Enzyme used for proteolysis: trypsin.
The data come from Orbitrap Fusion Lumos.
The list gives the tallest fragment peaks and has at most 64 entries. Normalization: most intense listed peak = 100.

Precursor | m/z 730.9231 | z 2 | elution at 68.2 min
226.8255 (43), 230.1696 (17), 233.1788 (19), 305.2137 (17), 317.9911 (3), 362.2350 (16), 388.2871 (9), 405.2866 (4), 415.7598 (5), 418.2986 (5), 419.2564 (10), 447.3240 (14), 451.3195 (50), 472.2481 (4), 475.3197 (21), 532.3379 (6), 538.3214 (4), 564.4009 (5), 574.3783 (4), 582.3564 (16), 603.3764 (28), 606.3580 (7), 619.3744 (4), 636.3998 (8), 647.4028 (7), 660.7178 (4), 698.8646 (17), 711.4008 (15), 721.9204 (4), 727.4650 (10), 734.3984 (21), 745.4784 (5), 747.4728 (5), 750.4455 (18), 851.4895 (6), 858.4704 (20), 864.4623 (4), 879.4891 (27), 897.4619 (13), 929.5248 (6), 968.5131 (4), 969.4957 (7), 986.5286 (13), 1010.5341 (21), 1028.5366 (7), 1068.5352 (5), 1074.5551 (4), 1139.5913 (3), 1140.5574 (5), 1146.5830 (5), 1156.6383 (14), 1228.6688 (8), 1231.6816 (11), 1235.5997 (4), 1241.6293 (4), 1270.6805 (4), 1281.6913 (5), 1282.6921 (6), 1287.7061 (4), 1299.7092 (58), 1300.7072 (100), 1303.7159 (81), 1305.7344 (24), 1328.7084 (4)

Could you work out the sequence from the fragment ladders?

The 2+ precursor ion, m/z 730.9231, has neutral mass 1459.832 Da.

y ladder from the C-terminus, baseline water + proton = 19.018:
y1 451.3195: +432.3017 = K(+304.21)
y2 582.3564: +131.0369 = M
y3 711.4008: +129.0444 = E
y4 858.4704: +147.0696 = F
y5 986.5286: +128.0582 = Q
From the last y ion up to MH+: 474.31 = a gap that fits A + V, or G + L/I, after taking off the terminal +304.21 (order open)

b series, reading in from the N-terminus, initial value a proton (1.007):
b1 362.2350: +361.2277 = G with the terminal +304.21
b2 475.3197: +113.0847 = L/I
b3 603.3764: +128.0567 = Q
b4 750.4455: +147.0691 = F
b5 879.4891: +129.0436 = E
b6 1010.5341: +131.0450 = M
Remainder from the last b ion to MH+ minus water: 432.29 = K(+304.21)

With a calculated mass of 1459.835 Da, [TMTpro]-GIQFEMK[TMTpro] is the matched peptide. The mass differences alone cannot distinguish L from I.

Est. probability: 0.99
Ion assignments: 305.2137 [intact tag] | 362.2350 [b(1)] | 447.3240 [a(2)] | 451.3195 [y(1)] | 475.3197 [b(2)] | 582.3564 [y(2)] | 603.3764 [b(3)] | 711.4008 [y(3)] | 721.9204 [prec-18^2] | 750.4455 [b(4)] | 851.4895 [a(5)] | 858.4704 [y(4)] | 879.4891 [b(5)] | 968.5131 [y(5)-18] | 969.4957 [y(5)-17] | 986.5286 [y(5)] | 1010.5341 [b(6)]